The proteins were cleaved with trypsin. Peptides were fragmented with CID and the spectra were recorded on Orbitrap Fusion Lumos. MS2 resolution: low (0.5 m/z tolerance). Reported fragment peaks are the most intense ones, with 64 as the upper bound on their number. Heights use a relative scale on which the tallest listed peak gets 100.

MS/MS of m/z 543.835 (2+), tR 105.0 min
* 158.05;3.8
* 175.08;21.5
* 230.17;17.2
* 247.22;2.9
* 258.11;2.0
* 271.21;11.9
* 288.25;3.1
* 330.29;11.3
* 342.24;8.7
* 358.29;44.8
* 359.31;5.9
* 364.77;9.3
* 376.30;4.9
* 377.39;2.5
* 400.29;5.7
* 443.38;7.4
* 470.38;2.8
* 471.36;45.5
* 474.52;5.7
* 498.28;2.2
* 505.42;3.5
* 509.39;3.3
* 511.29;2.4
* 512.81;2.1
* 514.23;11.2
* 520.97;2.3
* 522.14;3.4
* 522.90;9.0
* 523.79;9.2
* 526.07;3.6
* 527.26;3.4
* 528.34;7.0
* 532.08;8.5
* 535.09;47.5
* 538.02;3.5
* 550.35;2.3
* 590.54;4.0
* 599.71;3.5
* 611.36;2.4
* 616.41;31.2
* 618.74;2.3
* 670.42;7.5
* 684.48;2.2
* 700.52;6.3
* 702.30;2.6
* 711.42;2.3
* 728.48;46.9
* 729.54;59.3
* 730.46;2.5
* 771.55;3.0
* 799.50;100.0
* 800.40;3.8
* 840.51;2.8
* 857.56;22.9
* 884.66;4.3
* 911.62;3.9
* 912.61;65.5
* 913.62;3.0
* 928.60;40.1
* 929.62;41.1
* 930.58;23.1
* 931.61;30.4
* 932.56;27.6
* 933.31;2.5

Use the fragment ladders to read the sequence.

The 2+ precursor at m/z 543.835 corresponds to a neutral mass of 1085.655 Da.

y series, read from the C-terminus, beginning at water plus a proton (19.018):
y1 175.08: +156.06 = R
y2 288.25: +113.17 = L/I
y3 359.31: +71.06 = A
y5 616.41: +257.10 = a gap (could be A + W, or C(+57.02) + P, or E + Q, or R + T, in either order)
y6 729.54: +113.13 = L/I
Spacing between the final y ion and MH+: 357.12 = Q with the terminal +229.16

From the N-terminus, the b series, with one proton (1.007) as its origin:
b1 358.29: +357.28 = Q with the terminal +229.16
b2 471.36: +113.07 = L/I
b4 728.48: +257.12 = a gap (could be A + W, or C(+57.02) + P, or E + Q, or R + T, in either order)
b5 799.50: +71.02 = A
b6 912.61: +113.11 = L/I
Gap from the last b ion to MH+ - H2O: 156.04 = R

These singly charged ions give only part of the sequence: (+229.16)-QL(257.12 Da)ALR. L = Leu or Ile.

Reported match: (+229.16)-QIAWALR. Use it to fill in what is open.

The gap of 257.12 is AW, calculated 257.116.
The whole peptide comes to 1085.655 Da, against 1085.655 measured.

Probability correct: 0.95
Matched peaks:
y1 +R	175.08
y2 +L	288.25
y3 +A	359.31
y5 +AW	616.41
y6 +I	729.54
b1 +(+229.16)-Q	358.29
b2 +I	471.36
b4 +AW	728.48
b5 +A	799.50
b6 +L	912.61
y1-NH3	158.05
y2-NH3	271.21
y3-NH3	342.24
y4-NH3	528.34
b4-NH3	711.42
a1	330.29
a2	443.38
a4	700.52
a5	771.55
parent-H2O^2+	535.09
y6 iso1	730.46
b5 iso1	800.40
b6 iso1	913.62